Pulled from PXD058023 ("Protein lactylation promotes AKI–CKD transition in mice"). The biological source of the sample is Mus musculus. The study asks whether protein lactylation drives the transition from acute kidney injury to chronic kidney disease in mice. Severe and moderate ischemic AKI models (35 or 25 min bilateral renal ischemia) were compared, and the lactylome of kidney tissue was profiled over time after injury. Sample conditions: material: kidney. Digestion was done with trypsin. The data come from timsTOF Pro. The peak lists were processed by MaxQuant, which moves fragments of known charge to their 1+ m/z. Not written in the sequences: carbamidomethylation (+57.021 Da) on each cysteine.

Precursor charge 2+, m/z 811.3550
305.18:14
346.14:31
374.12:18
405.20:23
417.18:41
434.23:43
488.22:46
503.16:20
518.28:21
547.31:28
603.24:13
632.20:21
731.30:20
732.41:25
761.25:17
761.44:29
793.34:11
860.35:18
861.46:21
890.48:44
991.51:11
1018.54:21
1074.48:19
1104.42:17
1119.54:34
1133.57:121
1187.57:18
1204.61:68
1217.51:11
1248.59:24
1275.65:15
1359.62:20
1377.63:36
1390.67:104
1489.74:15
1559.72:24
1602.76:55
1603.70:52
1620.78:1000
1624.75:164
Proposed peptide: DEEEEEEK(hib)LEEK
Confidence: toss-up, 40%
Next best: something else, toss-up, 60%
Fragment assignments:
* 374.12 = b3
* 405.20 = y3
* 503.16 = b4
* 518.28 = y4
* 632.20 = b5
* 732.41 = y5
* 761.25 = b6
* 861.46 = y6
* 1104.42 = b8
* 1119.54 = y8
* 1217.51 = b9
* 1248.59 = y9
* 1359.62 = y10-H2O
* 1377.63 = y10